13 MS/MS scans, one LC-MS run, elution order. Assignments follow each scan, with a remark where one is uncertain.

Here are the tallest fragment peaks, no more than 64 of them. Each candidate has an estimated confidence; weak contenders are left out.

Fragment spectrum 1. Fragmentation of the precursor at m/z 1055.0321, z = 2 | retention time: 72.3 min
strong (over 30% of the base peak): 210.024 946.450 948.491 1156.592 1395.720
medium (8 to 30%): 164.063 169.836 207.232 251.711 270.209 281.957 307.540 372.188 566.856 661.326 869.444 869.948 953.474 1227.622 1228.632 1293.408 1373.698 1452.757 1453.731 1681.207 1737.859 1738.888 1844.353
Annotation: y7 at 661.326, y10 +PTS at 946.450, y12 +PI at 1156.592, y13 +A at 1227.622, y15 +PA at 1395.720, y16 +G at 1452.757, y19 +PST at 1737.859, y19++ at 869.444, y21++ +AS at 948.491, b5 at 372.188, b12 at 953.474, y19++ iso1 at 869.948, y13 iso1 at 1228.632
Best match: AAAASPSTGPAAPIPTSPSTSGGR [highly likely, 90%]

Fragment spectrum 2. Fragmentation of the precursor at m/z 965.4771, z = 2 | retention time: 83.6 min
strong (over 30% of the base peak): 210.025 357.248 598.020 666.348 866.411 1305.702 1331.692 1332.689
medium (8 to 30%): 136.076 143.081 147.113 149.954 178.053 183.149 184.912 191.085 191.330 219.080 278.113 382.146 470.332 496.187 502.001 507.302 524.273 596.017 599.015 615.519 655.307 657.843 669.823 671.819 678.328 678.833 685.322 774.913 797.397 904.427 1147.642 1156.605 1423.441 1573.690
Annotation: y1 +K at 147.113, y3 +PI at 357.248, y4 +L at 470.332, y10 at 1147.642, y12 +GT at 1305.702, b2 +SM at 219.080, b3 +Y at 382.146, b4 +N at 496.187, a2 at 191.085, Imm-Y at 136.076
Best match: SMYNQGTMTSTKELPIK isolated at M+1 [more likely than not, 80%]; alternatively SMYNQ[+0.9840]GTMTSTKELPIK [less likely, 15%]

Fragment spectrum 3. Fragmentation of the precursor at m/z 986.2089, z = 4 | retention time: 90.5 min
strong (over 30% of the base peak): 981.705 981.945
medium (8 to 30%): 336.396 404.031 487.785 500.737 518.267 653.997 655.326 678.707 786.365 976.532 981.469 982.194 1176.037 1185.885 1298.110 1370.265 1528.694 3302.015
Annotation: y5 at 518.267, y6 +H at 655.326, y7 +M at 786.365, y9++ +DV at 500.737, y33+++ at 1185.885, b23++ at 1298.110, b28++ at 1528.694, p-NH3++++ at 981.705
Best match: QEQPVAGREVPEENETRGVSWTDASSTDVMHTGNAR isolated at M+1 [about even, 60%]

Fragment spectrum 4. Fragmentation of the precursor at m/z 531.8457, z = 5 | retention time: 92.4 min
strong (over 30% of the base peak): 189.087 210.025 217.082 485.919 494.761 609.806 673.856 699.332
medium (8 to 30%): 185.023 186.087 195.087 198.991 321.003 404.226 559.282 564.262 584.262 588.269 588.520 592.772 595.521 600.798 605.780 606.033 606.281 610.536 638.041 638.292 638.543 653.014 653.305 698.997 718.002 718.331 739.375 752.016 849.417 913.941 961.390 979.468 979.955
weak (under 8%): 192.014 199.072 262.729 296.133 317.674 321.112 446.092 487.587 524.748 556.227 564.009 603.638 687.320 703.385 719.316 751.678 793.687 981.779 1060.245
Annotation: y4 at 404.226, y9++ at 494.761, y10++ +E at 559.282, y11++ +T at 609.806, y12++ +K at 673.856, y13++ +M at 739.375, y15++ +GY at 849.417, y16++ +E at 913.941, y17++ +M at 979.468, y17+++ at 653.305, y18+++ +H at 698.997, y19+++ +G at 718.002, y20+++ +T at 751.678, b2 +SE at 217.082, b15+++ at 556.227, y11-H2O++ at 600.798, b2-H2O at 199.072, a2 at 189.087, AN internal at 186.087, GH internal at 195.087, TGH internal at 296.133, y18+++ iso1 at 699.332, y19+++ iso1 at 718.331, y20+++ iso1 at 752.016
Best match: SEANTGHMEGYMKTEAERLDATGR isolated at M+1 [almost certain, 98%]

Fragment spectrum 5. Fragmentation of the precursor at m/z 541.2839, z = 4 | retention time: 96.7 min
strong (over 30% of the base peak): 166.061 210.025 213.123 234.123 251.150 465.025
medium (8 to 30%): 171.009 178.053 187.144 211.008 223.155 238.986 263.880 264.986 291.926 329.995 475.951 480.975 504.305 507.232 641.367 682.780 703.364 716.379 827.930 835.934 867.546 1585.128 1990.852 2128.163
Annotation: y2 +PP at 213.123, y4 +MY at 507.232, b2 +IH at 251.150, b14++ at 827.930, a2 at 223.155, PLHR internal at 504.305, PLHRPD internal at 716.379
Best match: IHPLHRPDGFLKENMYPP isolated at M+1 [about even, 60%]

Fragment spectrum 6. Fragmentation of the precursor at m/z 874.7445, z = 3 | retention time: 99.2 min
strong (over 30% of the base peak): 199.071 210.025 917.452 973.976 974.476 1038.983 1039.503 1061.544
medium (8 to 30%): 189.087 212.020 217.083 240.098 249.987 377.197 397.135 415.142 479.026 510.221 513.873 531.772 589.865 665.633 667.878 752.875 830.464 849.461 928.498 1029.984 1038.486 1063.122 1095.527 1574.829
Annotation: y3 +MAR at 377.197, y7 at 849.461, y9 +PD at 1061.544, y17++ at 973.976, b2 +ES at 217.083, y18-NH3++ at 1029.984, b2-H2O at 199.071, b4-H2O at 415.142, a2 at 189.087, y17++ iso1 at 974.476
Best match: ESESLENSLEQGAWPDKKTDMAR isolated at M+1 [about even, 50%]; alternatively ESESLENSLEQ[+0.9840]GAWPDKKTDMAR [less likely, 35%]

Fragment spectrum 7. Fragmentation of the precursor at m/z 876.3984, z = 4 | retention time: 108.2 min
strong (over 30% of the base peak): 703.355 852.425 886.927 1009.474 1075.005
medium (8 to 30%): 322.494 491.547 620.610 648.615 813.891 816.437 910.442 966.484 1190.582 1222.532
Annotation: y11 at 1190.582, y17++ at 886.927, y20++ +SSA at 1009.474, y21++ +M at 1075.005, b11 at 1222.532
Best match: YEQAAAEMSQLMMSSAPANTQADSAEGGDQRKK isolated at M+1 [about even, 60%]

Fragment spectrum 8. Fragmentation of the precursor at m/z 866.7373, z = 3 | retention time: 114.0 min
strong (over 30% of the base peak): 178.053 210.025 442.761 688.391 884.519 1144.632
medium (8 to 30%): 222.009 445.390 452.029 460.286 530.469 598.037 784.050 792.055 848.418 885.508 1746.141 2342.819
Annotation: y4 at 460.286, y6 +LD at 688.391, y8 +PV at 884.519, y8++ at 442.761, y10 +PY at 1144.632
Best match: TGTTNSSENTDTDEPYPVLDTALR isolated at M+1 [about even, 60%]

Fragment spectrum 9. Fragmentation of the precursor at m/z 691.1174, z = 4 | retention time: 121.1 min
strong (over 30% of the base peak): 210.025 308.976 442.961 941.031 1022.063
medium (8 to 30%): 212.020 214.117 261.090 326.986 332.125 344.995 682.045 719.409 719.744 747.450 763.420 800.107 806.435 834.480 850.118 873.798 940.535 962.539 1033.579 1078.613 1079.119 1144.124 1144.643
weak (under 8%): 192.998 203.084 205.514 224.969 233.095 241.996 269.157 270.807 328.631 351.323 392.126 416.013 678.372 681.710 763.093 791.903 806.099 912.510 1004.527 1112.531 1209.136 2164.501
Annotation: y6 at 747.450, y7 +S at 834.480, y8 +Q at 962.539, y9 +A at 1033.579, y17++ at 940.535, y18++ +Y at 1022.063, y18+++ at 681.710, y19++ +L at 1078.613, y19+++ at 719.409, y20++ +M at 1144.124, y20+++ at 763.093, y21+++ +E at 806.099, b3 +AAA at 214.117, AME internal at 332.125, y18+++ iso1 at 682.045, y19+++ iso1 at 719.744, y20+++ iso1 at 763.420, y21+++ iso1 at 806.435, y17++ iso1 at 941.031, y19++ iso1 at 1079.119
Best match: AAAMEMLYGGVRVQHLAQSPFSLRK isolated at M+1 [highly likely, 90%]

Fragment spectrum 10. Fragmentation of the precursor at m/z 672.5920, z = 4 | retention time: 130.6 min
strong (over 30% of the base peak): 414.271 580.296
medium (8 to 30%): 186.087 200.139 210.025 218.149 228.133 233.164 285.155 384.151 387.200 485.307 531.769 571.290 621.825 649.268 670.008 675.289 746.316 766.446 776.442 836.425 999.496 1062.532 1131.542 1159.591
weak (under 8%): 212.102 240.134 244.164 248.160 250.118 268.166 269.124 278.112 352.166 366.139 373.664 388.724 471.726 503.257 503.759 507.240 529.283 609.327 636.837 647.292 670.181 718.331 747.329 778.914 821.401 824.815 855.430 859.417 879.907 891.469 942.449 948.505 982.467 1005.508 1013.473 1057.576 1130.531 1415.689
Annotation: y2 +AK at 218.149, y4 +PV at 414.271, y5 +A at 485.307, y8 +GPH at 776.442, y8++ at 388.724, y9 +N[+0.9840] at 891.469, y11 +GG at 1005.508, y11++ at 503.257, y12 +G at 1062.532, y12++ at 531.769, y13 +P at 1159.591, y13++ at 580.296, y13+++ at 387.200, y14++ +L at 636.837, y17++ +VAN at 778.914, b7 at 836.425, b8 +Y at 999.496, b9 +M at 1130.531, y2-H2O at 200.139, b2-H2O at 240.134, b8-NH3 at 982.467, AN internal at 186.087, PGG internal at 212.102, LN internal at 228.133, NY-CO internal at 250.118, LPG internal at 268.166, PGGG internal at 269.124, NY internal at 278.112, VAN internal at 285.155, GFF internal at 352.166, PGGGN[+0.9840] internal at 384.151, y11++ iso1 at 503.759, b9 iso1 at 1131.542
Best match: EKGFFLNYMVANLPGGGN[+0.9840]GPHAPVAK isolated at M+1 [highly likely, 90%]

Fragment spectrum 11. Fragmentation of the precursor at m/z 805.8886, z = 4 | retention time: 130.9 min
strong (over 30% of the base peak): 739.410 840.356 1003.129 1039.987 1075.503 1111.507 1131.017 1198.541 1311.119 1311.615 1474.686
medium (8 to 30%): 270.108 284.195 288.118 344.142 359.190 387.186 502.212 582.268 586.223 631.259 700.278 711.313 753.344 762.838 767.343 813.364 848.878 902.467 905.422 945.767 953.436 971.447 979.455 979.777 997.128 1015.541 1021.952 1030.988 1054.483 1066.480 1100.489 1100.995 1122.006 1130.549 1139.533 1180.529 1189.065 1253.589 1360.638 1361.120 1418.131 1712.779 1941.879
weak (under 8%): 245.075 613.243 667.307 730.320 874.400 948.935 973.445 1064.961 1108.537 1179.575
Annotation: y4 at 582.268, y5 +E at 711.313, y6 +E at 840.356, y7 +L at 953.436, y8 +T at 1054.483, y9 +G at 1111.507, y10 +S at 1198.541, y11 +L at 1311.615, y12 +Y at 1474.686, y14 +TH at 1712.779, y16 +TQ at 1941.879, y16++ at 971.447, y17++ +H at 1039.987, y18++ +A at 1075.503, y19++ +Q at 1139.533, y20++ +V at 1189.065, y21++ +E at 1253.589, y22++ +D at 1311.119, y22+++ at 874.400, y23++ +V at 1360.638, y24++ +D at 1418.131, y24+++ at 945.767, y25+++ +T at 979.455, y26+++ +A at 1003.129, b3 +VIA at 284.195, y10-H2O at 1180.529, y17-H2O++ at 1030.988, y18-H2O++ at 1066.480, y19-NH3++ at 1131.017, DE internal at 245.075, ATD-H2O internal at 270.108, ATD internal at 288.118, LSGT internal at 359.190, ATDV internal at 387.186
Best match: VIATDVDEVQAHTQTHYLSGTLEEFMER isolated at M+1 [almost certain, 99%]

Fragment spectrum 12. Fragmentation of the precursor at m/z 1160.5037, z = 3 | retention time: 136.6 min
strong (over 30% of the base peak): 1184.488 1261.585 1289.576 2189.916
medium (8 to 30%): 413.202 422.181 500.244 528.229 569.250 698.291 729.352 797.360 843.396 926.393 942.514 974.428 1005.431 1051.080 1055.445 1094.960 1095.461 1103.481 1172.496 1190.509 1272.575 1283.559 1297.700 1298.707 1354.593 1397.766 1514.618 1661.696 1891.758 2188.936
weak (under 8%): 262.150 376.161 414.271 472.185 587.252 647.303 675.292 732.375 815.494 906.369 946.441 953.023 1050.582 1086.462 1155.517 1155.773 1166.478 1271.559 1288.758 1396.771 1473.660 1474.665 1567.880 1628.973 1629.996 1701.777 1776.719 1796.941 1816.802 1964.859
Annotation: y2 +SR at 262.150, y3 +C[+57.0215] at 422.181, y4 +F at 569.250, y5 +E at 698.291, y6 +V at 797.360, y8 +EE at 1055.445, y8++ at 528.229, y9 +E at 1184.488, y10 +V at 1283.559, y11 +A at 1354.593, y12 +C[+57.0215] at 1514.618, y13 +F at 1661.696, y14 +D at 1776.719, y15 +D at 1891.758, y18++ +PSL at 1094.960, b4 at 500.244, b6 +TQ at 729.352, b7 +N at 843.396, b8 +M at 974.428, b9 +E at 1103.481, b10 +S at 1190.509, b11 +V at 1289.576, b13 +PS at 1473.660, b15 +LD at 1701.777, b16 +D at 1816.802, y9-H2O at 1166.478, b10-H2O at 1172.496, b11-H2O at 1271.559, a8 at 946.441, a11 at 1261.585, ESVP internal at 413.202, y18++ iso1 at 1095.461, b13 iso1 at 1474.665
Best match: RLDDTQNMESVPSLDDFC[+57.0215]AVEEEVEFC[+57.0215]SR isolated at M+2 [almost certain, 99%]

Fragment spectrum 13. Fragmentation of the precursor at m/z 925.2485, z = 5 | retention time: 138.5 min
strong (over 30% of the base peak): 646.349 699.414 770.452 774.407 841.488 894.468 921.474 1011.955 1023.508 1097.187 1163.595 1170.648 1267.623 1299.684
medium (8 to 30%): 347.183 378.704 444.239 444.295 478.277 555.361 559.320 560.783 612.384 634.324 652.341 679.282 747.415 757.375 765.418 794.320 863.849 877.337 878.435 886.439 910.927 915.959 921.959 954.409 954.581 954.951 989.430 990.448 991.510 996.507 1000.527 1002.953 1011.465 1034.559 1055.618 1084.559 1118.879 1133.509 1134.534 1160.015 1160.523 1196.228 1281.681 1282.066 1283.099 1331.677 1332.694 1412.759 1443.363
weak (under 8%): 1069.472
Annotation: y4 at 444.295, y5 +D at 559.320, y6 +S at 646.349, y7 +Q at 774.407, y8 +F at 921.474, y9 +I at 1034.559, y10 +E at 1163.595, y12 +PA at 1331.677, b4 at 478.277, b6 +SS at 652.341, b7 +L at 765.418, b8 +E at 894.468, b9 +E at 1023.508, b10++ +P at 560.783, b11 +F at 1267.623, b11++ at 634.324, b28+++ at 1097.187, b31+++ +PAE at 1196.228, y7-NH3 at 757.375, y7-H2O++ at 378.704, y19-NH3++ at 1134.534, b3-H2O at 347.183, b7-H2O at 747.415
Best match: HNLISSLEEPFPC[+57.0215]PAEADKSLYHDYLFN[+0.9840]PAEIFQSDGLVR isolated at M+2 [more likely than not, 65%]; alternatively HNLISSLEEPFPC[+57.0215]PAEADKSLYHDYLFNPAEIFQSDGLVR isolated at M+3 [less likely, 25%]

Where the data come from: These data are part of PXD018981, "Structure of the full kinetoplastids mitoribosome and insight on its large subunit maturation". The study covers Leishmania tarentolae and Trypanosoma cruzi cruzi. enzyme=trypsin. Data acquired on Q Exactive.